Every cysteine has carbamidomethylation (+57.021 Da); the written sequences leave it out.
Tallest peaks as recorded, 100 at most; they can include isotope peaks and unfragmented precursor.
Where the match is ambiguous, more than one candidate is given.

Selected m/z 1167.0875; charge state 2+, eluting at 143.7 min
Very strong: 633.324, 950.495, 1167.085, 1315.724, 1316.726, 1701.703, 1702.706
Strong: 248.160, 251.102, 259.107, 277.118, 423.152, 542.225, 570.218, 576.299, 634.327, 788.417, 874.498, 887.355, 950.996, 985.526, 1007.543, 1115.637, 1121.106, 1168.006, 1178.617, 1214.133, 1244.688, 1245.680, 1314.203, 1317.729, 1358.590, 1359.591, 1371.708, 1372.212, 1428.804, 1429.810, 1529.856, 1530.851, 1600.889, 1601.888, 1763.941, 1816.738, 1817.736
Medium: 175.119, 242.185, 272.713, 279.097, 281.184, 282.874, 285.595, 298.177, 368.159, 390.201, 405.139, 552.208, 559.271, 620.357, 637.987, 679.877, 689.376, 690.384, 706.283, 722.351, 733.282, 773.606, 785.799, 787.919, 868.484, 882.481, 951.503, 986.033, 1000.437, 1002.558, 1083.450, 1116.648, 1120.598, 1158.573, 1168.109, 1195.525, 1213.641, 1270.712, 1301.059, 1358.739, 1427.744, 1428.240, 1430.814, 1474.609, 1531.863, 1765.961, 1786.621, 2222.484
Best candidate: DYSGFYATIAELQGKIQEATK
Assignment confidence: firm
Other contenders: none found
Mods: none; Molecular formula: C105H161N25O35; Calculated mass: 2332.1587 Da; Explained intensity: 45%; Cleavages seen: 14 of 20; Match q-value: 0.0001; Protein's organism: Sparus aurata; Residues whose order the peaks leave open: D1-Y2, S3-G4, G14-K15, Q17-A19, T20-K21
Peak labels: y2 at 248.160 | a2 at 251.102 | b2 at 279.097 | internal-GFY at 368.159 | b4-18 at 405.139 | b4 at 423.152 | a5 at 542.225 | b5-18 at 552.208 | y5-17 at 559.271 | b5 at 570.218 | y5 at 576.299 | y6 at 689.376 | y6 13C at 690.384 | b6 at 733.282 | y8 at 874.498 | y16(2+) at 882.481 | b8-18 at 887.355 | y9-17 at 985.526 | b9-18 at 1000.437 | y9 at 1002.558 | y10 at 1115.637 | y10 13C at 1116.648 | parent-17(2+) at 1158.573 | parent(2+) at 1167.085 | y11 at 1244.688 | y12 at 1315.724 | y12 13C at 1316.726 | y12 13C2 at 1317.729 | y13 at 1428.804 | y13 13C at 1429.810 | y13 13C2 at 1430.814 | y14 at 1529.856 | y14 13C at 1530.851 | y14 13C2 at 1531.863 | y15 at 1600.889 | y15 13C at 1601.888 | y16 at 1763.941

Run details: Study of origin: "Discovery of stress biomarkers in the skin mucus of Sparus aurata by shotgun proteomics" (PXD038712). Material from Sparus aurata was analysed. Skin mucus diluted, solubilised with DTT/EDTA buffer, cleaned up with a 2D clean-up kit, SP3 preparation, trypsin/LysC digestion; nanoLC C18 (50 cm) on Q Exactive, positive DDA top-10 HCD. Sample conditions: material: skin mucus; treatment: hypoxia. Protein cleavage by trypsin. Run on Q Exactive.